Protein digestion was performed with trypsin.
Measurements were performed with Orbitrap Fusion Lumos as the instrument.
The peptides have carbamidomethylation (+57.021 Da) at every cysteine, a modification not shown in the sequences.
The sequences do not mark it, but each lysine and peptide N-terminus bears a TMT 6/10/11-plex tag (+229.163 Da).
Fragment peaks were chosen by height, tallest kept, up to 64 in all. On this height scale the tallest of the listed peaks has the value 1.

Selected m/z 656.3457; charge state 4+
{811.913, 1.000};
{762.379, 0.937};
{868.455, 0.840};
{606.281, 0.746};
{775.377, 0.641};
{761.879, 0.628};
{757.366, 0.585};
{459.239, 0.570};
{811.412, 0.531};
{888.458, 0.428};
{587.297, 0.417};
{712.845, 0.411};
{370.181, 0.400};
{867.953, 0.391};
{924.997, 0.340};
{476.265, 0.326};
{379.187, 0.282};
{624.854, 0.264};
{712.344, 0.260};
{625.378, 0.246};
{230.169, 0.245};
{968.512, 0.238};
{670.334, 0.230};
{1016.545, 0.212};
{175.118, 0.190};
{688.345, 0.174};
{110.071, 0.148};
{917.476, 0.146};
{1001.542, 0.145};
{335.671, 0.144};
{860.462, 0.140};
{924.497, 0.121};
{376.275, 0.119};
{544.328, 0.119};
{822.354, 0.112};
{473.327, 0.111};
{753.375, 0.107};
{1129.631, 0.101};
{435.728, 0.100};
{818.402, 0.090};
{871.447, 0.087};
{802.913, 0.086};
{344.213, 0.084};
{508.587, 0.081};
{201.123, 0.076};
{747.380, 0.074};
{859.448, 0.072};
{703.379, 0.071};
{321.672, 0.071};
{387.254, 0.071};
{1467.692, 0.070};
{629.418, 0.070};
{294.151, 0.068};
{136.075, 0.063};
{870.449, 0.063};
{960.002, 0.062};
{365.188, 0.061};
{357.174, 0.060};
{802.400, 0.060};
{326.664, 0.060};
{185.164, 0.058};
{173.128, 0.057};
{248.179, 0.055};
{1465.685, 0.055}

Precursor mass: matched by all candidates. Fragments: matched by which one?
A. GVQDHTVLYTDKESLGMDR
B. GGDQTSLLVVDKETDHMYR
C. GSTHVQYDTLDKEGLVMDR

The answer is B. Match counts for b and y ions: 2 for A, 15 for B and 1 for C.

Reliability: high, 99%
Ion assignments:
m/z 175.118: y(1)
m/z 606.281: y(4)
m/z 822.354: y(6)
m/z 712.344: y(9)^2
m/z 761.879: y(10)^2
m/z 811.412: y(11)^2
m/z 867.953: y(12)^2
m/z 924.497: y(13)^2
m/z 344.213: b(2)
m/z 459.239: b(3)
m/z 587.297: b(4)
m/z 688.345: b(5)
m/z 775.377: b(6)
m/z 888.458: b(7)
m/z 1001.542: b(8)
m/z 802.400: y(11)-18^2
m/z 859.448: y(12)-17^2
m/z 670.334: b(5)-18
m/z 757.366: b(6)-18
m/z 870.449: b(7)-18
m/z 747.380: a(6)
m/z 860.462: a(7)
m/z 173.128: internal SL-28
m/z 201.123: internal SL
m/z 703.379: internal DKET
m/z 110.071: immonium H
m/z 136.075: immonium Y
m/z 230.169: intact tag
m/z 712.845: y(9)^2+i
m/z 762.379: y(10)^2+i
m/z 811.913: y(11)^2+i